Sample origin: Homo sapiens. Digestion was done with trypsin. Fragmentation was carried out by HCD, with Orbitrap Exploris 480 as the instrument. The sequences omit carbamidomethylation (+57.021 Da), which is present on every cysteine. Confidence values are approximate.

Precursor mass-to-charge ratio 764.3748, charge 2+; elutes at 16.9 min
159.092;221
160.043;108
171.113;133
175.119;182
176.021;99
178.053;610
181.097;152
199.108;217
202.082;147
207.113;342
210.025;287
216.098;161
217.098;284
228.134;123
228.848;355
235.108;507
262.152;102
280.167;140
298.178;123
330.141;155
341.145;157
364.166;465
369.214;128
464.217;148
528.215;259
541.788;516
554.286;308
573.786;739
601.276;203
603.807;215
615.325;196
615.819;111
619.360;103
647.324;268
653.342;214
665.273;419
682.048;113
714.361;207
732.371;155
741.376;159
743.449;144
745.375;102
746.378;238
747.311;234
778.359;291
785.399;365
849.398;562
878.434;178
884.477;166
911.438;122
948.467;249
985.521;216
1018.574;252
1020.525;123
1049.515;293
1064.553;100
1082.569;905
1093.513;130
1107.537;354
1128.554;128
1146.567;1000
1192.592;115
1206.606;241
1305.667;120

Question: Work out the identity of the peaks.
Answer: 528.215 (y4+) | 665.273 (y5+ +H) | 778.359 (y6+ +L) | 849.398 (y7+ +A) | 948.467 (y8+ +V) | 1049.515 (y9+ +T) | 1146.567 (y10+ +P) | 573.786 (y10++) | 647.324 (y11++ +F) | 235.108 (b2+ +FS) | 464.217 (y4-CH4SO+) | 601.276 (y5-CH4SO+) | 714.361 (y6-CH4SO+) | 785.399 (y7-CH4SO+) | 985.521 (y9-CH4SO+) | 1082.569 (y10-CH4SO+) | 1128.554 (y10-H2O+) | 541.788 (y10-CH4SO++) | 615.325 (y11-CH4SO++) | 217.098 (b2-H2O+) | 364.166 (b3-H2O+) | 732.371 (b7-H2O+) | 207.113 (a2+) | 280.167 (int PTV-H2O) | 298.178 (int PTV) | 369.214 (int PTVA) | 619.360 (int PTVALH)

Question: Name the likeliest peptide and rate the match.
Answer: FSFPTVALHSM[+15.9949]M[+15.9949]K (confidence 0.99)

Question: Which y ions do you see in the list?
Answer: y4, y5, y6, y7, y8, y9, y10 and y11.

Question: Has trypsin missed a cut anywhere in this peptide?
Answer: Count: 0.